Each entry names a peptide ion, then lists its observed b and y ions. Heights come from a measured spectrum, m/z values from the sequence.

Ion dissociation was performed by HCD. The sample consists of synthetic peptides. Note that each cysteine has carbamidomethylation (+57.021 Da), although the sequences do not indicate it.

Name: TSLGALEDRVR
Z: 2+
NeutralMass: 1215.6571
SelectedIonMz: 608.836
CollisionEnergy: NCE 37
mz: [175.119,189.087,274.187,302.171,337.683,359.193,394.225,429.743,430.230,430.288,458.254,514.796,543.314,545.315,558.312,672.356,674.358,787.442,858.479,915.501,943.484,1028.585,1042.553]
i: [100,95,44,5,3,18,17,21,14,98,48,86,6,20,67,3,14,15,9,45,29,9,8]
ion: ["y1","b2","y2","b3","y5(2+)","b4","y6(2+)","y7(2+)","b5","y3","y8(2+)","y9(2+)","b6","y4","y10(2+)","b7","y5","y6","y7","y8","b9","y9","b10"]

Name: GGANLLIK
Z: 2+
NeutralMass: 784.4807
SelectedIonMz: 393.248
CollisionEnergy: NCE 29
mz: [115.050,147.113,186.087,260.197,300.130,336.226,373.281,413.214,486.365,526.298,600.408,671.445]
i: [42,100,37,69,7,6,46,12,40,3,100,57]
ion: ["b2","y1","b3","y2","b4","y6(2+)","y3","b5","y4","b6","y5","y6"]

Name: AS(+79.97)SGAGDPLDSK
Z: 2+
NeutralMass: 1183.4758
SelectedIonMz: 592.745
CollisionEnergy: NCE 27
mz: [147.113,234.145,239.043,349.172,401.701,430.211,559.309,674.336,731.357,802.394,859.416,946.448]
i: [11,31,6,15,2,5,100,17,80,23,38,13]
ion: ["y1","y2","b2","y3","y8(2+)","y9(2+)","y5","y6","y7","y8","y9","y10"]

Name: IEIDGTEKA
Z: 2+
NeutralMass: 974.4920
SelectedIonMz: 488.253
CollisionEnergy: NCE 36
mz: [218.150,243.134,347.193,356.218,448.240,505.262,620.289,733.373,862.415]
i: [53,100,18,1,8,42,39,45,24]
ion: ["y2","b2","y3","b3","y4","y5","y6","y7","y8"]

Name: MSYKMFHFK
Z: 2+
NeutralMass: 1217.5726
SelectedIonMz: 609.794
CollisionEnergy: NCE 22
mz: [147.113,219.080,294.181,382.143,419.226,431.240,463.207,500.757,510.238,536.741,544.273,578.309,641.279,709.349,788.347,837.444,925.406,1000.507,1072.474,1087.539]
i: [36,24,73,12,7,22,25,100,21,58,79,43,15,88,14,35,75,43,47,38]
ion: ["y1","b2","y2","b3","y6(2+)","y3","b7(2+)","y7(2+)","b4","b8(2+)","y8(2+)","y4","b5","y5","b6","y6","b7","y7","b8","y8"]

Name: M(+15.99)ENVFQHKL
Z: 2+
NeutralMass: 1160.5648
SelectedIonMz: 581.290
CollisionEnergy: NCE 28
mz: [132.102,260.197,277.085,336.695,391.128,397.256,443.251,490.197,507.772,515.742,525.314,637.265,672.383,765.324,771.451,885.494,902.383,1014.537]
i: [2,55,66,1,43,63,19,55,3,34,20,10,100,9,40,79,16,18]
ion: ["y1","y2","b2","y5(2+)","b3","y3","y7(2+)","b4","y8(2+)","b8(2+)","y4","b5","y5","b6","y6","y7","b7","y8"]

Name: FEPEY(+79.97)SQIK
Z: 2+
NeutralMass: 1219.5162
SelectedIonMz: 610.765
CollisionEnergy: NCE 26
mz: [147.113,277.118,472.710,718.317,847.360,944.412]
i: [1,10,100,2,2,28]
ion: ["y1","b2","y7(2+)","y5","y6","y7"]

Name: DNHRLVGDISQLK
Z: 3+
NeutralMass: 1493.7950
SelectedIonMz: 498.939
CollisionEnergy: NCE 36
mz: [147.113,230.077,260.197,262.122,318.664,367.136,368.198,388.255,396.709,454.223,475.287,510.765,523.237,554.281,564.840,588.372,633.370,636.321,703.398,735.390,760.420,792.411,907.438,1107.554]
i: [72,7,43,58,27,8,17,6,11,100,40,15,40,17,9,26,12,22,11,10,34,12,51,9]
ion: ["y1","b2","y2","b4(2+)","b5(2+)","b3","b6(2+)","y3","b7(2+)","b8(2+)","y4","b9(2+)","b4","b10(2+)","y10(2+)","y5","y11(2+)","b5","y6","b6","y7","b7","b8","b10"]

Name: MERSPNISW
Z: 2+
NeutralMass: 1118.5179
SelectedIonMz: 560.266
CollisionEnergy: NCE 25
mz: [205.097,261.090,292.129,358.163,405.213,414.705,417.191,458.221,504.223,616.309,715.319,828.403,915.435,988.485]
i: [68,28,100,11,3,20,3,28,4,2,25,65,53,5]
ion: ["y1","b2","y2","b6(2+)","y3","b7(2+)","b3","b8(2+)","b4","y5","b6","b7","b8","y8"]

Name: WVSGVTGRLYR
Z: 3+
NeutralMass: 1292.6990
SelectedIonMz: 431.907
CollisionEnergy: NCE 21
mz: [286.155,461.267,504.783,554.317]
i: [6,7,100,27]
ion: ["b2","y8(2+)","y9(2+)","y10(2+)"]

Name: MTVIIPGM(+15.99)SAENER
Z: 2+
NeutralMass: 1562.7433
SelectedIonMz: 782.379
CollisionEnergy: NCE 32
mz: [175.119,233.095,304.162,332.164,418.204,445.248,503.717,547.247,558.332,560.259,618.284,705.316,852.352,909.373,1006.426,1119.510,1232.594,1260.596,1331.662]
i: [6,10,2,41,3,36,22,2,1,6,3,5,1,5,100,15,6,4,1]
ion: ["y1","b2","y2","b3","y3","b4","y9(2+)","y4","b5","y10(2+)","y5","y6","y7","y8","y9","y10","y11","b12","y12"]